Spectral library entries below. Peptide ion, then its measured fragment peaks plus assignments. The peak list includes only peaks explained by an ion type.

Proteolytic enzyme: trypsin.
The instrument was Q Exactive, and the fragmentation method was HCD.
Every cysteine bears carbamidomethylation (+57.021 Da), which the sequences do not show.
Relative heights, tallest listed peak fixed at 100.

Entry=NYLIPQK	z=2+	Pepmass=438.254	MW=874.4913
# m/z	I	annotation
70.066	31.0	imm(P)
84.045	10.8	imm(Q-NH3)
84.081	11.6	imm(K-NH3)
86.097	100.0	imm(L/I)
87.056	6.6	a1
101.071	4.6	imm(Q)
129.102	24.0	y1-H2O
130.086	8.7	y1-NH3
136.076	28.3	imm(Y)
147.113	15.0	y1
226.119	19.1	int(PQ)
250.118	43.7	a2
275.170	4.4	y2
278.113	6.8	b2
372.224	66.7	y3
391.196	7.1	b3
485.307	11.3	y4
598.392	6.0	y5
END
Chance of being right: 0.98

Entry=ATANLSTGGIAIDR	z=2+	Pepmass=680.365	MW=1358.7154
# m/z	I	annotation
145.097	15.6	a2
155.081	17.9	b2-H2O
158.092	3.8	y1-NH3
173.092	25.5	b2
173.128	12.3	int(LS-CO)
175.119	34.5	y1
186.087	15.8	int(AN)
200.139	11.0	int(NL-CO)
201.123	10.8	int(LS)
226.118	19.2	b3-H2O
228.134	8.9	int(NL)
287.135	7.2	int(TAN)
290.146	10.0	y2
299.170	7.8	int(ANL)
340.160	4.0	b4-H2O
341.142	5.2	b4-NH3
358.171	17.0	b4
400.219	3.7	int(TANL)
403.229	5.1	y3
443.261	5.3	a5
453.245	5.2	b5-H2O
454.231	7.8	b5-NH3
471.256	10.8	b5
474.266	14.8	y4
541.264	4.2	b6-NH3
644.375	10.3	y6
701.393	34.6	y7
802.440	46.9	y8
871.457	4.1	y9-H2O
889.472	100.0	y9
1002.558	20.2	y10
1116.603	11.0	y11
1170.599	3.5	y12-NH3
1187.635	5.6	y12
END
Chance of being right: 0.99